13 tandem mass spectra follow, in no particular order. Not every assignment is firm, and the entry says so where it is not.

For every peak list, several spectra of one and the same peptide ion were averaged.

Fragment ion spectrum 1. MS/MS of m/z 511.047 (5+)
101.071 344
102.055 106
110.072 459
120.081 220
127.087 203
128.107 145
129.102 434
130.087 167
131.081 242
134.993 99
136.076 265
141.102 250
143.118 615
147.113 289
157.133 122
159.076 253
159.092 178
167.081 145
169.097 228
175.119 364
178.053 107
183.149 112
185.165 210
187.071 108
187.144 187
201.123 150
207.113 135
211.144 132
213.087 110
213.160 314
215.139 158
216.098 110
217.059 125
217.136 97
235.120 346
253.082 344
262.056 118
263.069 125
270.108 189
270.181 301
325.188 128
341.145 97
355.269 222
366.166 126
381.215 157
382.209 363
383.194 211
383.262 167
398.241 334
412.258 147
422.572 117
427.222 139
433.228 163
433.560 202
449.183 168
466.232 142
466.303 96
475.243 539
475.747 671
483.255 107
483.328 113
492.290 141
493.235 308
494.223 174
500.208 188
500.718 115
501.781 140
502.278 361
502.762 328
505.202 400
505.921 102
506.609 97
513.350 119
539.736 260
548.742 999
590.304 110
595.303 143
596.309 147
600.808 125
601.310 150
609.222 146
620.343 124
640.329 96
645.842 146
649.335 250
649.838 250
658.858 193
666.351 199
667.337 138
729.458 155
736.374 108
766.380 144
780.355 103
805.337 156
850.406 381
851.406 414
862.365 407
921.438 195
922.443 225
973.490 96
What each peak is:
m/z 175.119: y1+ +R
m/z 449.183: y4+ +GC[+57.0215]G
m/z 609.222: y5+ +C[+57.0215]
m/z 805.337: y7+ +PV
m/z 862.365: y8+ +G
m/z 500.208: y9++ +H
m/z 548.742: y10++ +P
m/z 366.166: y10+++
m/z 159.076: b2+ +TG
m/z 483.255: b6+
m/z 922.443: b20++
m/z 131.081: a2+
m/z 110.072: imm(H)
m/z 500.718: y9++ iso1
Suggested sequence: TGPGGLAGHIGHTLADPHGPVC[+57.0215]GC[+57.0215]GR
Match confidence: 0.90
Calculated monoisotopic mass: 2550.1968 Da; Bond coverage: 10 of 25; Stretches of unproven order: T1-G2, P3-L6, A7-D16, G23-G25

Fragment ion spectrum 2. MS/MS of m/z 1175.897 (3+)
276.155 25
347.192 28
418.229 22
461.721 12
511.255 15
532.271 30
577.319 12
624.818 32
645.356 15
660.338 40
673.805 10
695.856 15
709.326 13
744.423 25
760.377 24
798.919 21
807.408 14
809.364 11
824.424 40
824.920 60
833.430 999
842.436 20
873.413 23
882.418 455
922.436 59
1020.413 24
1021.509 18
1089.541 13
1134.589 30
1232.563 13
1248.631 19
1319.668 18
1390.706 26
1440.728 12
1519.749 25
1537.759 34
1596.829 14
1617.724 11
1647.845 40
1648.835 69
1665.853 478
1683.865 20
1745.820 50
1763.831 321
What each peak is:
m/z 1020.413: b8+
m/z 1232.563: b10+ +VI
m/z 673.805: b11++ +N
m/z 709.326: b12++ +A
m/z 1617.724: b14+ +AE
m/z 809.364: b14++
m/z 1745.820: b15+ +K
m/z 873.413: b15++
m/z 1763.831: y16-NH3+
m/z 577.319: b5-H3PO4+
m/z 807.408: b7-H3PO4+
m/z 922.436: b8-H3PO4+
m/z 461.721: b8-H3PO4++
m/z 1021.509: b9-H3PO4+
m/z 511.255: b9-H3PO4++
m/z 1134.589: b10-H3PO4+
m/z 1248.631: b11-H3PO4+
m/z 624.818: b11-H3PO4++
m/z 1319.668: b12-H3PO4+
m/z 660.338: b12-H3PO4++
m/z 1390.706: b13-H3PO4+
m/z 695.856: b13-H3PO4++
m/z 1519.749: b14-H3PO4+
m/z 760.377: b14-H3PO4++
m/z 1647.845: b15-H3PO4+
m/z 824.424: b15-H3PO4++
m/z 824.920: b15-H3PO4++ iso1
m/z 1648.835: b15-H3PO4+ iso1
Suggested sequence: SRT[+79.9663]HLTEDVINAAEKLVAIGC[+57.0215]FC[+57.0215]IGTN[+0.9840]QVDL
Match confidence: 0.55
Also possible: SRTHLT[+79.9663]EDVINAAEKLVAIGC[+57.0215]FC[+57.0215]IGTN[+0.9840]QVDL (0.20); S[+79.9663]RTHLTEDVINAAEKLVAIGC[+57.0215]FC[+57.0215]IGTN[+0.9840]QVDL (0.15)

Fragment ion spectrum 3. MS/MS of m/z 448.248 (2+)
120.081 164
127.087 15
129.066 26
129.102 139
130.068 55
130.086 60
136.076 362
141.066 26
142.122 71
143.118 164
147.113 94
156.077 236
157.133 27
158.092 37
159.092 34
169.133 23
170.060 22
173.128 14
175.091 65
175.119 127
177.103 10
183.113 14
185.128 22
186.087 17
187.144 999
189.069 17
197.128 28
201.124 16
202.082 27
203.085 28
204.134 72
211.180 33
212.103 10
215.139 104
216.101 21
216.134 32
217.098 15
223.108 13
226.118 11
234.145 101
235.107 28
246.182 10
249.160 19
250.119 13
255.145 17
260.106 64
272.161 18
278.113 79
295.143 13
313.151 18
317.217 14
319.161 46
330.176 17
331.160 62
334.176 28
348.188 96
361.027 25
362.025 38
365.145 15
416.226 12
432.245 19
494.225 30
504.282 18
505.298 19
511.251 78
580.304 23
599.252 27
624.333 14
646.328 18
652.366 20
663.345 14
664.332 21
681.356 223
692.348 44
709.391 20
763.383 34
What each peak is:
m/z 147.113: y1+ +K
m/z 234.145: y2+ +S
m/z 348.188: y3+ +N
m/z 511.251: y4+ +Y
m/z 624.333: y5+ +L
m/z 681.356: y6+ +G
m/z 215.139: b2+ +TI
m/z 272.161: b3+ +G
m/z 129.102: y1-H2O+
m/z 130.086: y1-NH3+
m/z 216.134: y2-H2O+
m/z 330.176: y3-H2O+
m/z 331.160: y3-NH3+
m/z 494.225: y4-NH3+
m/z 663.345: y6-H2O+
m/z 664.332: y6-NH3+
m/z 197.128: b2-H2O+
m/z 187.144: a2+
m/z 202.082: internal NS
m/z 250.119: internal YN-CO
m/z 278.113: internal YN
m/z 334.176: internal GLY
m/z 365.145: internal YNS
m/z 136.076: imm(Y)
Suggested sequence: TIGLYNSK
Match confidence: 0.99
Calculated monoisotopic mass: 894.4811 Da; Bond coverage: 6 of 7; Stretches of unproven order: T1-I2

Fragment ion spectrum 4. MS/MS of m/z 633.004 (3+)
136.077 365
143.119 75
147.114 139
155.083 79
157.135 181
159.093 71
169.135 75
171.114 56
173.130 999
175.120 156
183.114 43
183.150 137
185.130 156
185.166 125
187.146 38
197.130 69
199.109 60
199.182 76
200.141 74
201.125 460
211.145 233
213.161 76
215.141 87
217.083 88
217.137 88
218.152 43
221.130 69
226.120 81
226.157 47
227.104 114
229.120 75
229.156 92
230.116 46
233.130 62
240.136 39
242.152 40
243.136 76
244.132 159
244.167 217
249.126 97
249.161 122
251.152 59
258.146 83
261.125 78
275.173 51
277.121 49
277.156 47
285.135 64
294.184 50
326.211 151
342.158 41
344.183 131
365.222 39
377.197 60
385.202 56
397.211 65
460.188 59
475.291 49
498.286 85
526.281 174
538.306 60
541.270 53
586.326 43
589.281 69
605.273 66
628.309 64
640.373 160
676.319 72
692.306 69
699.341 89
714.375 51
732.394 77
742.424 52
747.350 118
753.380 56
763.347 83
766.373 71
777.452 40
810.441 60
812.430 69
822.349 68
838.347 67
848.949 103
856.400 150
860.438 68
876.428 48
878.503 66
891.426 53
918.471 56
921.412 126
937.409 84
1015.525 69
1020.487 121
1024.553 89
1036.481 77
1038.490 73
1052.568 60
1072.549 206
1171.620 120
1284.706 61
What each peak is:
m/z 147.114: y1+ +K
m/z 275.173: y2+ +Q
m/z 475.291: y4+ +TV
m/z 732.394: y6+ +EQ
m/z 918.471: y7+ +W
m/z 1015.525: y8+ +P
m/z 1072.549: y9+ +G
m/z 1171.620: y10+ +V
m/z 1284.706: y11+ +L
m/z 848.949: y15++
m/z 201.125: b2+ +TV
m/z 258.146: y2-NH3+
m/z 183.114: b2-H2O+
m/z 753.380: b14-H2O++
m/z 173.130: a2+
m/z 244.167: a3+
m/z 342.158: internal GFH
m/z 159.093: imm(W)
Suggested sequence: TVAGFHLVGPWEQTVQK
Match confidence: 0.99
Calculated monoisotopic mass: 1895.9894 Da; Bond coverage: 10 of 16; Stretches of unproven order: T1-V2, A3-H6, E12-Q13, T14-V15

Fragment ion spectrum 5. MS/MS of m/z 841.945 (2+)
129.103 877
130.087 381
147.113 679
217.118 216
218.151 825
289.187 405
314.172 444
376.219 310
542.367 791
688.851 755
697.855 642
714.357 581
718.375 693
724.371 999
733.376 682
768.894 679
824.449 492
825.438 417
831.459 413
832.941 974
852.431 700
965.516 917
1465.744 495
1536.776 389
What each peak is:
m/z 147.113: y1+ +K
m/z 218.151: y2+ +A
m/z 289.187: y3+ +A
m/z 376.219: y4+ +S
m/z 718.375: y8+
m/z 831.459: y9+ +L
m/z 852.431: b8+
m/z 965.516: b9+ +L
m/z 697.855: b14++
m/z 1465.744: b15+ +A
m/z 733.376: b15++
m/z 1536.776: b16+ +A
m/z 768.894: b16++
m/z 129.103: y1-H2O+
m/z 130.087: y1-NH3+
m/z 688.851: b14-H2O++
m/z 724.371: b15-H2O++
m/z 824.449: a8+
m/z 832.941: precursor-H2O++
m/z 825.438: a8+ iso1
Suggested sequence: SSVGHIRDLPTSGSAAK
Match confidence: 0.90
Calculated monoisotopic mass: 1681.8747 Da; Bond coverage: 6 of 16; Stretches of unproven order: S1-D8, P10-G13

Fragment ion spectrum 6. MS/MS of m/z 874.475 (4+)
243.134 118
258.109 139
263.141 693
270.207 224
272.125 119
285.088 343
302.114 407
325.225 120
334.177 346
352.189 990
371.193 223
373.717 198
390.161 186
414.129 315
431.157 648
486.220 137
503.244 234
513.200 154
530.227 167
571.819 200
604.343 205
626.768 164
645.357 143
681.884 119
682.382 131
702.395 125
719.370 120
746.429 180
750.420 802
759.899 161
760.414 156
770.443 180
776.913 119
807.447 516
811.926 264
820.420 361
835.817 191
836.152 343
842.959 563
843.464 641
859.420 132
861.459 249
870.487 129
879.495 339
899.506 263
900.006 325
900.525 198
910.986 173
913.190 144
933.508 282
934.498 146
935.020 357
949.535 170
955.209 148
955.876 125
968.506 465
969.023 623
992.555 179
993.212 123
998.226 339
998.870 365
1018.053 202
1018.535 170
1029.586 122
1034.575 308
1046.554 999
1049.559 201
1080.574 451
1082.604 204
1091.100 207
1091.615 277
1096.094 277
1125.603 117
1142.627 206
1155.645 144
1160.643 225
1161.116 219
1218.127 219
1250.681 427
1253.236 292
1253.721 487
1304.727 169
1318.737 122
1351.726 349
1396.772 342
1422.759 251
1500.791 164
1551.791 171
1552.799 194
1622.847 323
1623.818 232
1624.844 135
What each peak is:
m/z 746.429: y7+
m/z 373.717: y7++
m/z 861.459: y8+ +D
m/z 1142.627: y11+ +PAL
m/z 571.819: y11++
m/z 645.357: y12++ +F
m/z 750.420: y14++ +PL
m/z 807.447: y15++ +N
m/z 842.959: y16++ +A
m/z 899.506: y17++ +L
m/z 935.020: y18++ +A
m/z 1034.575: y20++ +AQ
m/z 1091.100: y21++ +L
m/z 770.443: y22+++ +K
m/z 1253.236: y24++ +PV
m/z 835.817: y24+++
m/z 1318.737: y25++ +M
m/z 879.495: y25+++
m/z 955.209: y27+++ +QV
m/z 998.226: y28+++ +E
m/z 390.161: b4+
m/z 503.244: b5+ +I
m/z 859.420: b8+ +EQV
m/z 1125.603: y11-NH3+
m/z 1082.604: y21-NH3++
m/z 258.109: b3-H2O+
m/z 486.220: b5-NH3+
m/z 325.225: internal PVK
m/z 371.193: internal IEQ
m/z 836.152: y24+++ iso1
m/z 843.464: y16++ iso1
m/z 900.006: y17++ iso1
m/z 1091.615: y21++ iso1
m/z 1253.721: y24++ iso1
Suggested sequence: SSTNIEQVMPVKLAQALANPLFPALDSALRSGR
Match confidence: 0.99
Calculated monoisotopic mass: 3493.8715 Da; Bond coverage: 17 of 32; Stretches of unproven order: S1-N4, Q7-V8, P10-V11, A14-Q15, P20-L21, P23-L25, S27-R33

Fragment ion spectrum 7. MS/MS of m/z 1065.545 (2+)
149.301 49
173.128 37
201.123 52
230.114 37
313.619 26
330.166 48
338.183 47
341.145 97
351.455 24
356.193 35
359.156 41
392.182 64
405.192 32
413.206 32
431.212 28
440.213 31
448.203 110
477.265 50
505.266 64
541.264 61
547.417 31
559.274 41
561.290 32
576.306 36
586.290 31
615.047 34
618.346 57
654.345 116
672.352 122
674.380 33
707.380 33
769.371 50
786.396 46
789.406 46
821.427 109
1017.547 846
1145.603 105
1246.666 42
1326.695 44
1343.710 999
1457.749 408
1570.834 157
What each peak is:
m/z 338.183: y2+ +YR
m/z 707.380: y5+ +QQI
m/z 821.427: y6+ +N
m/z 1017.547: y8+ +PV
m/z 1145.603: y9+ +Q
m/z 1246.666: y10+ +T
m/z 1343.710: y11+ +P
m/z 201.123: b2+ +TV
m/z 330.166: b3+ +E
m/z 431.212: b4+ +T
m/z 559.274: b5+ +Q
m/z 672.352: b6+ +L
m/z 1326.695: y11-NH3+
m/z 413.206: b4-H2O+
m/z 541.264: b5-H2O+
m/z 654.345: b6-H2O+
m/z 769.371: b7-H2O+
m/z 173.128: a2+
m/z 230.114: internal TQ
m/z 341.145: internal ETQ-H2O
m/z 359.156: internal ETQ
Suggested sequence: TVETQLN[+0.9840]PTQPVNQQIYR
Match confidence: 0.99
Calculated monoisotopic mass: 2129.0753 Da; Bond coverage: 12 of 17; Stretches of unproven order: T1-V2, P11-V12, Q14-I16, Y17-R18

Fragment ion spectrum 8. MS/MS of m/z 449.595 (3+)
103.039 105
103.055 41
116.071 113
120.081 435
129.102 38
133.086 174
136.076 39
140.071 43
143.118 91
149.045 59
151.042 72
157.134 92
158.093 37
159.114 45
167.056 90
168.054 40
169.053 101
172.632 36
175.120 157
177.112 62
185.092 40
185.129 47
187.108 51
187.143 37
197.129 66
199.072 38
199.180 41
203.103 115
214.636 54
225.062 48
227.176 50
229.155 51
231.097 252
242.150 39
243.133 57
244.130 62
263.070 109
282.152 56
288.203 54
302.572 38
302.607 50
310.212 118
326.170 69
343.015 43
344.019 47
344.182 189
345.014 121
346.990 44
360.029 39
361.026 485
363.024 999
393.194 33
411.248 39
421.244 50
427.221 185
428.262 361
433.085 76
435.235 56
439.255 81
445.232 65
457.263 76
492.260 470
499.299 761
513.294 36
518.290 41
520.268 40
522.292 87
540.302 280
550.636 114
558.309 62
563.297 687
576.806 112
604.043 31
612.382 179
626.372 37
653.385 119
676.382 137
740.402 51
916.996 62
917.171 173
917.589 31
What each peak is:
m/z 175.120: y1+ +R
m/z 288.203: y2+ +L
m/z 435.235: y3+ +M[+15.9949]
m/z 492.260: y4+ +G
m/z 563.297: y5+ +A
m/z 282.152: y5++
m/z 676.382: y6+ +L
m/z 231.097: b2+ +TE
m/z 344.182: b3+ +L
m/z 457.263: b4+ +L
m/z 558.309: b5+ +T
m/z 158.093: y1-NH3+
m/z 428.262: y4-CH4SO+
m/z 499.299: y5-CH4SO+
m/z 612.382: y6-CH4SO+
m/z 326.170: b3-H2O+
m/z 439.255: b4-H2O+
m/z 540.302: b5-H2O+
m/z 653.385: b6-H2O+
m/z 203.103: a2+
m/z 242.150: internal LAG
Suggested sequence: TELLTLLAGM[+15.9949]LR
Match confidence: 0.99
Calculated monoisotopic mass: 1345.7639 Da; Bond coverage: 10 of 11; Stretches of unproven order: T1-E2

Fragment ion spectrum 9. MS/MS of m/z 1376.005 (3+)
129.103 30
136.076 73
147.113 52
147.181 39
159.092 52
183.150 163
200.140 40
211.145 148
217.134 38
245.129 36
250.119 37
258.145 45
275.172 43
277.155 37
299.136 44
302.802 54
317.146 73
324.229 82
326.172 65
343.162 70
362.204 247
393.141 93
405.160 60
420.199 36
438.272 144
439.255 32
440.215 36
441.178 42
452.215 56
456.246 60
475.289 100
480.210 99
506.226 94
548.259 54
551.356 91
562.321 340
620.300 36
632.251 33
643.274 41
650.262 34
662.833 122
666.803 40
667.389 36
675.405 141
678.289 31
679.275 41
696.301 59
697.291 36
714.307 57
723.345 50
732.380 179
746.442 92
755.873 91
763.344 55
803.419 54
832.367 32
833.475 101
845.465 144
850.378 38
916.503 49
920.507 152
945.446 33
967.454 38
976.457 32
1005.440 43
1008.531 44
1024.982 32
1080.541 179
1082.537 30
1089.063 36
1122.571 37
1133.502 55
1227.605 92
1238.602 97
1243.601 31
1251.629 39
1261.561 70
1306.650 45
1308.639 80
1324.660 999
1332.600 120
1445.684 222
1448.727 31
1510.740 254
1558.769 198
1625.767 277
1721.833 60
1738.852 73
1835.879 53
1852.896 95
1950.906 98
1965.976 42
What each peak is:
m/z 147.113: y1+ +K
m/z 275.172: y2+ +Q
m/z 362.204: y3+ +S
m/z 475.289: y4+ +L
m/z 562.321: y5+ +S
m/z 675.405: y6+ +L
m/z 746.442: y7+ +A
m/z 833.475: y8+ +S
m/z 920.507: y9+ +S
m/z 1080.541: y10+ +C[+57.0215]
m/z 1227.605: y11+ +F
m/z 1324.660: y12+ +P
m/z 662.833: y12++
m/z 1510.740: y13+ +W
m/z 755.873: y13++
m/z 1625.767: y14+ +D
m/z 1738.852: y15+ +I
m/z 1852.896: y16+ +N
m/z 1965.976: y17+ +L
m/z 317.146: b3+ +TTN
m/z 480.210: b4+ +Y
m/z 643.274: b5+ +Y
m/z 714.307: b6+ +A
m/z 1005.440: b9+ +PGH
m/z 1133.502: b10+ +Q
m/z 1261.561: b11+ +Q
m/z 1332.600: b12+ +A
m/z 666.803: b12++
m/z 1445.684: b13+ +I
m/z 723.345: b13++
m/z 1558.769: b14+ +I
m/z 1721.833: b15+ +Y
m/z 1835.879: b16+ +N
m/z 1950.906: b17+ +D
m/z 1308.639: b23++
m/z 129.103: y1-H2O+
m/z 258.145: y2-NH3+
m/z 1306.650: y12-H2O+
m/z 299.136: b3-H2O+
m/z 696.301: b6-H2O+
m/z 697.291: b6-NH3+
m/z 850.378: b8-H2O+
m/z 452.215: a4+
m/z 183.150: internal PI-CO
m/z 211.145: internal PI
m/z 217.134: internal PF-CO
m/z 245.129: internal PF
m/z 277.155: internal IY
m/z 324.229: internal PIL
m/z 326.172: internal DPI
m/z 343.162: internal NID
m/z 393.141: internal YND
m/z 405.160: internal PFC[+57.0215]
m/z 420.199: internal PGHQ
m/z 438.272: internal PILN
m/z 439.255: internal DPIL
m/z 440.215: internal NDPI
m/z 441.178: internal NYY
m/z 456.246: internal LNID
m/z 506.226: internal IYND
m/z 548.259: internal PGHQQ
m/z 551.356: internal PILNI
m/z 650.262: internal PFC[+57.0215]SSA
m/z 136.076: imm(Y)
m/z 159.092: imm(W)
Suggested sequence: TTNYYAPGHQQAIIYNDPILNIDWPFC[+57.0215]SSALSLSQK
Match confidence: 0.99
Calculated monoisotopic mass: 4124.9942 Da; Bond coverage: 30 of 35; Stretches of unproven order: T1-N3, P7-H9, P18-I19

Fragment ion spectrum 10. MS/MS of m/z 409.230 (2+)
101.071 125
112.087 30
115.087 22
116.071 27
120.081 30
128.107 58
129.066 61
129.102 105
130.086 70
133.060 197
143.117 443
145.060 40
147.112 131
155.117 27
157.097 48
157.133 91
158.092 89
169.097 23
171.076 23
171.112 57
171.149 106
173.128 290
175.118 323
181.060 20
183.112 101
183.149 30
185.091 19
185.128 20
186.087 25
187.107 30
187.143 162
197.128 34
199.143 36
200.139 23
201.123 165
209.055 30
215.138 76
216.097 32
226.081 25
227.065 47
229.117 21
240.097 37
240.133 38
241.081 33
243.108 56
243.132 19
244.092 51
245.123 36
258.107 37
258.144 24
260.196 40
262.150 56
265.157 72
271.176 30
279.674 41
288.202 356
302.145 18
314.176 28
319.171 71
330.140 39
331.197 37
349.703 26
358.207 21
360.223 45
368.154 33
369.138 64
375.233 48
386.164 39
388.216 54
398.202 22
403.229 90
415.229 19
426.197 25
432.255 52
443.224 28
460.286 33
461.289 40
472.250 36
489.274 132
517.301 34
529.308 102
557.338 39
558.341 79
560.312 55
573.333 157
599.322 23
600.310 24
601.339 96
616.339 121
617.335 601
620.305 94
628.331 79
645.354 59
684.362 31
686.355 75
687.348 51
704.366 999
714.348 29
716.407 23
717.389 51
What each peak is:
m/z 175.118: y1+ +R
m/z 262.150: y2+ +S
m/z 375.233: y3+ +L
m/z 489.274: y4+ +N
m/z 560.312: y5+ +A
m/z 617.335: y6+ +G
m/z 704.366: y7+ +S
m/z 201.123: b2+ +IS
m/z 258.144: b3+ +G
m/z 443.224: b5+ +AN
m/z 158.092: y1-NH3+
m/z 245.123: y2-NH3+
m/z 358.207: y3-NH3+
m/z 472.250: y4-NH3+
m/z 599.322: y6-H2O+
m/z 600.310: y6-NH3+
m/z 686.355: y7-H2O+
m/z 183.112: b2-H2O+
m/z 240.133: b3-H2O+
m/z 426.197: b5-NH3+
m/z 173.128: a2+
m/z 415.229: a5+
m/z 101.071: internal GA-CO
m/z 129.066: internal GA
m/z 145.060: internal SG
m/z 186.087: internal AN
m/z 216.097: internal SGA
m/z 243.108: internal GAN
m/z 330.140: internal SGAN
m/z 112.087: imm(R-NH3)
m/z 687.348: y7-H2O+ iso1
Suggested sequence: ISGANLSR
Match confidence: 0.90
Calculated monoisotopic mass: 816.4454 Da; Bond coverage: 7 of 7; Stretches of unproven order: none

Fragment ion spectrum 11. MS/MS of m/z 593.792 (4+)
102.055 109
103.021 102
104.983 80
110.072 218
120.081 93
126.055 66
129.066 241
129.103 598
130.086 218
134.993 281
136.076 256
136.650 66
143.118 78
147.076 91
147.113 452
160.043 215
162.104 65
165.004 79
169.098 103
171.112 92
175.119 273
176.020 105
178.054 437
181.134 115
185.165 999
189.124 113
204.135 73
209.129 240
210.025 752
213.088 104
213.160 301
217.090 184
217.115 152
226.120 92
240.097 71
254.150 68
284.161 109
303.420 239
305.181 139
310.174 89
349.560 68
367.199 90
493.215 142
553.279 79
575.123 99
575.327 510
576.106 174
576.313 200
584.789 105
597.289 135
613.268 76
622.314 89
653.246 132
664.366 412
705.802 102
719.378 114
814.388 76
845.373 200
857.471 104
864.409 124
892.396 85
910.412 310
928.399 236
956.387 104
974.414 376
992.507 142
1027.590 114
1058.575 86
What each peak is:
m/z 147.113: y1+ +K
m/z 204.135: y2+ +G
m/z 305.181: y3+ +T
m/z 597.289: y5+ +YE
m/z 845.373: y7+ +TM[+15.9949]
m/z 974.414: y8+ +E
m/z 129.103: y1-H2O+
m/z 130.086: y1-NH3+
m/z 910.412: y8-CH4SO+
m/z 553.279: b5-H2O+
m/z 584.789: b10-H2O++
m/z 102.055: imm(E)
m/z 136.076: imm(Y)
Suggested sequence: TSEPRVC[+57.0215]LDKVIETM[+15.9949]YETGK
Match confidence: 0.90
Calculated monoisotopic mass: 2371.1399 Da; Bond coverage: 6 of 19; Stretches of unproven order: T1-I12, T14-M15, Y16-E17

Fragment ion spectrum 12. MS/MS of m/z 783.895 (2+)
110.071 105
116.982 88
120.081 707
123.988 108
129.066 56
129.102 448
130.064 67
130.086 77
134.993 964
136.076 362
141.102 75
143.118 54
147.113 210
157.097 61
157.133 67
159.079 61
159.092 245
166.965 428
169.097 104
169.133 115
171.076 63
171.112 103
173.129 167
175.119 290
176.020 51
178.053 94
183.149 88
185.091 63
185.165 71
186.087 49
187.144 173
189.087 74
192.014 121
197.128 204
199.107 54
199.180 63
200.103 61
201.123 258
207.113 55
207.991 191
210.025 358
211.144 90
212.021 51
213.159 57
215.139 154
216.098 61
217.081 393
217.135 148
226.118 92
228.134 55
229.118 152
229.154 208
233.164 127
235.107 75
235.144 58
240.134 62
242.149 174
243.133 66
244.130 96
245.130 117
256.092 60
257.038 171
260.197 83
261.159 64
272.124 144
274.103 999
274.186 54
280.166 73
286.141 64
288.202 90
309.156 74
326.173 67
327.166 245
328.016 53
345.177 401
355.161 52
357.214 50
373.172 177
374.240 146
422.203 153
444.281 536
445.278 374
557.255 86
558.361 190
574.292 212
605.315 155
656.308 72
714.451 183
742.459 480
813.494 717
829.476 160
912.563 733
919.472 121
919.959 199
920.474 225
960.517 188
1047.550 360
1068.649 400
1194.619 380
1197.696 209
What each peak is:
m/z 147.113: y1+ +K
m/z 260.197: y2+ +L
m/z 374.240: y3+ +N
m/z 445.278: y4+ +A
m/z 558.361: y5+ +I
m/z 714.451: y7+ +GV
m/z 829.476: y8+ +D
m/z 960.517: y9+ +M
m/z 1047.550: y10+ +S
m/z 1194.619: y11+ +F
m/z 217.081: b2+ +TD
m/z 274.103: b3+ +G
m/z 373.172: b4+ +V
m/z 129.102: y1-H2O+
m/z 130.086: y1-NH3+
m/z 357.214: y3-NH3+
m/z 256.092: b3-H2O+
m/z 355.161: b4-H2O+
m/z 189.087: a2+
m/z 345.177: a4+
m/z 272.124: internal DGV
m/z 120.081: imm(F)
Suggested sequence: TDGVFSMDGVIANLK
Match confidence: 0.99
Calculated monoisotopic mass: 1565.7759 Da; Bond coverage: 12 of 14; Stretches of unproven order: T1-D2, G9-V10

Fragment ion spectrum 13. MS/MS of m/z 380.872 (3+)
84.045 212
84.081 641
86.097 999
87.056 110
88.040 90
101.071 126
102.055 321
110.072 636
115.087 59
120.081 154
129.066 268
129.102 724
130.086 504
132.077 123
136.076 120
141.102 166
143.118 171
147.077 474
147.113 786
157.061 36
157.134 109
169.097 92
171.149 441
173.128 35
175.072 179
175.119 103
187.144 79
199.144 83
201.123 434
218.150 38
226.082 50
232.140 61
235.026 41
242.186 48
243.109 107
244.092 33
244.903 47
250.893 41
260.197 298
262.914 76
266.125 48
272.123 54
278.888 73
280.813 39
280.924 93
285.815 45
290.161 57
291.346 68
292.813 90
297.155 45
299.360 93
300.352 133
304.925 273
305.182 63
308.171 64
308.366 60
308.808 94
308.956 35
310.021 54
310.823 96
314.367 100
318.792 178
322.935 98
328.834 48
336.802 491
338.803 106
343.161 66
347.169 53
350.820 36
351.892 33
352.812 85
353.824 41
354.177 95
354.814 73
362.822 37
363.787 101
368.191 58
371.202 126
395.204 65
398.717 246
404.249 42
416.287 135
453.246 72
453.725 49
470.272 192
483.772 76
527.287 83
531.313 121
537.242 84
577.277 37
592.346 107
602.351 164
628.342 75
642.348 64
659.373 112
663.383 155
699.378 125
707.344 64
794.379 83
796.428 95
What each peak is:
m/z 147.113: y1+ +K
m/z 260.197: y2+ +L
m/z 416.287: y4+ +GV
m/z 531.313: y5+ +D
m/z 659.373: y6+ +Q
m/z 796.428: y7+ +H
m/z 398.717: y7++
m/z 483.772: y9++ +GI
m/z 527.287: y10++ +S
m/z 175.072: b2+ +SS
m/z 129.102: y1-H2O+
m/z 130.086: y1-NH3+
m/z 242.186: y2-H2O+
m/z 642.348: y6-NH3+
m/z 157.061: b2-H2O+
m/z 147.077: a2+
m/z 272.123: internal DGV
m/z 308.171: internal GIH
m/z 395.204: internal SGIH
m/z 84.045: imm(Q-NH3)
m/z 84.081: imm(K-NH3)
m/z 86.097: imm(L/I)
m/z 88.040: imm(D)
m/z 101.071: imm(Q)
m/z 110.072: imm(H)
Suggested sequence: SSGIHQDGVLK
Match confidence: 0.99
Calculated monoisotopic mass: 1139.5935 Da; Bond coverage: 8 of 10; Stretches of unproven order: G3-I4, G8-V9

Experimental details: The sample analysed here came from Escherichia coli. Fragmentation = HCD.